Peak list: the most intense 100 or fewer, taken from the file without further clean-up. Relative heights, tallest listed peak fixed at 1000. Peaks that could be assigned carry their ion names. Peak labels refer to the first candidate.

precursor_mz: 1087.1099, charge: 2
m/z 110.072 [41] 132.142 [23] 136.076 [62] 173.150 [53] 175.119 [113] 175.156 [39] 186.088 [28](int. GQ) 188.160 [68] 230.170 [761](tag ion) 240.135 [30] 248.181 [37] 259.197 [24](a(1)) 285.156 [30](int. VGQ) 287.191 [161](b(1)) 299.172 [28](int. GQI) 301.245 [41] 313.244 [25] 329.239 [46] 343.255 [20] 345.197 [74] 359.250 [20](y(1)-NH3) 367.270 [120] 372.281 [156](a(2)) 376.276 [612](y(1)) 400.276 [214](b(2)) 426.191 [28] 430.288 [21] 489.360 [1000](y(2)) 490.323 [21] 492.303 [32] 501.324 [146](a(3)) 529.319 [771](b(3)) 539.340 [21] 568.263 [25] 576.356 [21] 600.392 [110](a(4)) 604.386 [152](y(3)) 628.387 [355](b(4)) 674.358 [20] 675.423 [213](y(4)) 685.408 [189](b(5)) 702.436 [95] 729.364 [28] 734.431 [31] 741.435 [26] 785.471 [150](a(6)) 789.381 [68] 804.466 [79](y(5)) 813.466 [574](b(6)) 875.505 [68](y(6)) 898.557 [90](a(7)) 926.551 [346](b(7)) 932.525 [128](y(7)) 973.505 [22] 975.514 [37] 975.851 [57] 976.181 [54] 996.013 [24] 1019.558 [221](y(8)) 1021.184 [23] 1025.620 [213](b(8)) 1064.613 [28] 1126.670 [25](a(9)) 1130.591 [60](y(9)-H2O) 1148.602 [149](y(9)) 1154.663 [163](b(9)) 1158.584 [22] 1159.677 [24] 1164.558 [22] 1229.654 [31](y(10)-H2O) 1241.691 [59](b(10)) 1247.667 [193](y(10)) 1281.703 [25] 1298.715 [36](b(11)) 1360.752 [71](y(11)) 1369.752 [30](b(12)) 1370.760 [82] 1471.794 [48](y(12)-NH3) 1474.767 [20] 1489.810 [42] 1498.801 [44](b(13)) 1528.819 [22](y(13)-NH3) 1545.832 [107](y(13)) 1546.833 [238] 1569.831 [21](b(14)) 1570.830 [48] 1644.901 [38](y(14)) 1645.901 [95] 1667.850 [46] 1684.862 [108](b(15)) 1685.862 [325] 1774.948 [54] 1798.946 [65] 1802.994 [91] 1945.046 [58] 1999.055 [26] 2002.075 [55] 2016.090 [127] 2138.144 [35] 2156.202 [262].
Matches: {"[TMT6plex]-GLEVGQIVESGAEADIK[TMT6plex]": "99%"}
Modified residues: a TMT 6/10/11-plex tag on the N-terminus and a TMT 6/10/11-plex tag on K17
Molecular formula: C89[13C]8H163N21[15N]2O32
Monoisotopic mass: 2172.2044 Da
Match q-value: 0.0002
Observed mass: 2172.205 Da

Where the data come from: Biological source: Staphylococcus aureus. Experimental condition: tmt mix: ticagrelor doses and temperatures (2D thermal proteome profiling). The digest was prepared with trypsin. The mass spectrometer was Q Exactive.